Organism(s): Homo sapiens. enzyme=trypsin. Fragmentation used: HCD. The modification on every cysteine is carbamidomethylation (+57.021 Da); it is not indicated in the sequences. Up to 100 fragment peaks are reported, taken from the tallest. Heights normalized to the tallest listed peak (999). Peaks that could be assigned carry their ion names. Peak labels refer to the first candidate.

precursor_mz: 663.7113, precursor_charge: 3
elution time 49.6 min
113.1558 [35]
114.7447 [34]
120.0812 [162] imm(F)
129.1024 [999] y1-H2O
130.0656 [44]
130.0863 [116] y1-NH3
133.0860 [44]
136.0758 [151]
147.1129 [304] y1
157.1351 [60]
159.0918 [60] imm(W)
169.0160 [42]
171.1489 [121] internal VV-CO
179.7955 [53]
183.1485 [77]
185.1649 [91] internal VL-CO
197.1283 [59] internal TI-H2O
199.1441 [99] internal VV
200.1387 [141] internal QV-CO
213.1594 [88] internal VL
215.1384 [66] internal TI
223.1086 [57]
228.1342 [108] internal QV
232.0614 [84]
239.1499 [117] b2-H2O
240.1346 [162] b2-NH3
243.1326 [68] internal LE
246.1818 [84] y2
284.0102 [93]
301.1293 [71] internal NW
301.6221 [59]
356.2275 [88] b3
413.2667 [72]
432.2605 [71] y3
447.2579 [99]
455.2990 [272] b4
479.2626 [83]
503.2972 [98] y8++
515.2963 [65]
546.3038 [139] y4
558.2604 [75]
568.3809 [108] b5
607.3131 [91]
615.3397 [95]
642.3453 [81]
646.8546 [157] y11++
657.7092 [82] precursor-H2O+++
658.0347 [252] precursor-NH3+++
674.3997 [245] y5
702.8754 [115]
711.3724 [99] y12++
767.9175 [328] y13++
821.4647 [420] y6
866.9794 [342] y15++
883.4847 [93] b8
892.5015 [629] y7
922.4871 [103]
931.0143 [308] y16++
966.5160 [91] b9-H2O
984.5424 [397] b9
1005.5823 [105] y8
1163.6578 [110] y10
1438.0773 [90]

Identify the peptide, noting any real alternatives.
  KQVVLEEGTIAFKNWVK (99%)

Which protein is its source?
Platelet glycoprotein 4 (CD36, P16671), residues 40 to 56.